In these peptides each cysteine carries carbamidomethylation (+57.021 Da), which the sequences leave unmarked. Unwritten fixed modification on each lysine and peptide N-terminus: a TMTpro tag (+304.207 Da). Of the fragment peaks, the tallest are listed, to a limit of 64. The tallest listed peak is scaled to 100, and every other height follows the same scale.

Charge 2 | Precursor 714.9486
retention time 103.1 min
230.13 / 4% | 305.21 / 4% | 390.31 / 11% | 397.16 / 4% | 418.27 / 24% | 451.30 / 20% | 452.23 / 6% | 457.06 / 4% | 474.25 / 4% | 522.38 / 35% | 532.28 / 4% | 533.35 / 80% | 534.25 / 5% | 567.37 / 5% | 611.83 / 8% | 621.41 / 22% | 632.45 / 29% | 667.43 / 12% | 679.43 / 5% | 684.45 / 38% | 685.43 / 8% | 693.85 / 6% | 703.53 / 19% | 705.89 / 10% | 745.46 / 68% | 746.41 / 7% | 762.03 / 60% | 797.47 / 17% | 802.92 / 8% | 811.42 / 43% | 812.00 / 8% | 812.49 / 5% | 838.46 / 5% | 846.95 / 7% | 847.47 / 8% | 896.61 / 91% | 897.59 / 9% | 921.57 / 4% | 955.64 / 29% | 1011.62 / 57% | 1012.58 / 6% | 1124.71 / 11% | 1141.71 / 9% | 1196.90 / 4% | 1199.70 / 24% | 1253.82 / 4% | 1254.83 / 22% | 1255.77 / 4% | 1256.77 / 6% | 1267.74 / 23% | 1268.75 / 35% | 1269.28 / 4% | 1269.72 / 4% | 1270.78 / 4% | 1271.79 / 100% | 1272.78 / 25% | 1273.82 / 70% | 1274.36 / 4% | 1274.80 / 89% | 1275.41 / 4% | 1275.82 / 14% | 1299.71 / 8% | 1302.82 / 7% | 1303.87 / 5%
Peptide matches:
1. LDVIPIWLR, near certain, 99%
Modifications: only the fixed ones
Share of listed intensity explained: 43%
Backbone bonds with an ion: 7 of 8
From protein: TraB protein (KY5_2571, A0A291Q7A6)
Location: 104-112
Neutral mass: 1427.883 Da
Residues whose order the peaks leave open: P5-I6
Identified fragments: 390.31 [a1]; 418.27 [b1]; 474.25 [y3]; 533.35 [b2]; 534.25 [b2 iso1]; 632.45 [b3]; 667.43 [y5-NH3]; 684.45 [y5]; 685.43 [y5 iso1]; 705.89 [prec-H2O++]; 745.46 [b4]; 746.41 [b4 iso1]; 797.47 [y6]; 896.61 [y7]; 897.59 [y7 iso1]; 955.64 [b6]; 1011.62 [y8]; 1012.58 [y8 iso1]; 1124.71 [b7-NH3]; 1141.71 [b7]; 1254.83 [b8]; 1255.77 [b8 iso1]

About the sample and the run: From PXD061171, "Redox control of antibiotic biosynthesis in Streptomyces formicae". This one is from Streptomyces formicae. Protein cleavage by trypsin. The peptide ions were fragmented by CID; the mass spectrometer was Orbitrap Eclipse. The fragment scans are low resolution (about ±0.5 m/z).